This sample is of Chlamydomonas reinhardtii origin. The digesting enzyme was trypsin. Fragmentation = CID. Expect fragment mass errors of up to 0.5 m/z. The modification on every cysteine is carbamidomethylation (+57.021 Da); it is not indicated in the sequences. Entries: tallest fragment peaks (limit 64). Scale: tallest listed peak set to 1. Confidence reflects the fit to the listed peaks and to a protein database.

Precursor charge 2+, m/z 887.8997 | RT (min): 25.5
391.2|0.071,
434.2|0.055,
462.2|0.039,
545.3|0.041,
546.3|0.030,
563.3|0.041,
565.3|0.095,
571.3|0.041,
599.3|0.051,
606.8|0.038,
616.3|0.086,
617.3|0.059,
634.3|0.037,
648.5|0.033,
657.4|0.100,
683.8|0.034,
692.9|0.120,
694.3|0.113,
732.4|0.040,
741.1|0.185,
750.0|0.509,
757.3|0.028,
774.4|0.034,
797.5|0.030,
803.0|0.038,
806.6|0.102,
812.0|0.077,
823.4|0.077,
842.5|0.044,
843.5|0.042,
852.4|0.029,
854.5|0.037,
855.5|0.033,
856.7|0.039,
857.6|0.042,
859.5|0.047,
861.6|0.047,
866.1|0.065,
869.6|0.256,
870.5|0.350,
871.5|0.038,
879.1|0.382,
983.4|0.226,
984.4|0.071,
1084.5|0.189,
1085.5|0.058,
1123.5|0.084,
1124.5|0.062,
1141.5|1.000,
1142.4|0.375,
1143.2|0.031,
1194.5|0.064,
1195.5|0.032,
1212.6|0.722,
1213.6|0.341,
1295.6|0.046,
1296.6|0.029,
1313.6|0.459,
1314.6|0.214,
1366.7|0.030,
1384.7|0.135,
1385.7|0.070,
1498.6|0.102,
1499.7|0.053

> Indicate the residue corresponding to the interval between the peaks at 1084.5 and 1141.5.
The interval measures 57.0 and matches glycine (G), residue mass 57.0.

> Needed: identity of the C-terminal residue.
R (arginine).

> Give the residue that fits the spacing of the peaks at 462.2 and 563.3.
The spacing of 101.1 matches threonine (T), whose residue mass is 101.0.

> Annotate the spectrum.
y4+ at 565.3, y5+ +E at 694.3, y6+ +E at 823.4, y7+ +C at 983.4, y8+ +T at 1084.5, y9+ +G at 1141.5, y9++ at 571.3, y10+ +A at 1212.6, y10++ at 606.8, y11+ +T at 1313.6, y11++ at 657.4, y12+ +A at 1384.7, y12++ at 692.9, y13+ +N at 1498.6, y13++ at 750.0, y14++ +L at 806.6, b3+ +YLN at 391.2, b4+ +A at 462.2, b5+ +T at 563.3, b6+ +A at 634.3, y9-H2O+ at 1123.5, y10-H2O+ at 1194.5, y11-H2O+ at 1295.6, y12-H2O+ at 1366.7, y13-H2O++ at 741.1, b5-H2O+ at 545.3, b6-H2O+ at 616.3, b8-H2O+ at 774.4, precursor-H2O++ at 879.1, y7+ iso1 at 984.4, y8+ iso1 at 1085.5, y9+ iso1 at 1142.4, y10+ iso1 at 1213.6, y11+ iso1 at 1314.6, y12+ iso1 at 1385.7, y13+ iso1 at 1499.7

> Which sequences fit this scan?
YLNATAGTCEEMMKR
Posterior probability: 99%

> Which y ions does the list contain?
y4, y5, y6, y7, y8, y9, y10, y11, y12, y13 and y14.

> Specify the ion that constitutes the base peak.
m/z 1141.5 = y9+; the last 9 residues (GTCEEMMKR), charge 1+.

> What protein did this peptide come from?
Ribulose bisphosphate carboxylase large chain (rbcL, P00877), residues 239 to 253.

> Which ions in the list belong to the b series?
b3, b4, b5 and b6.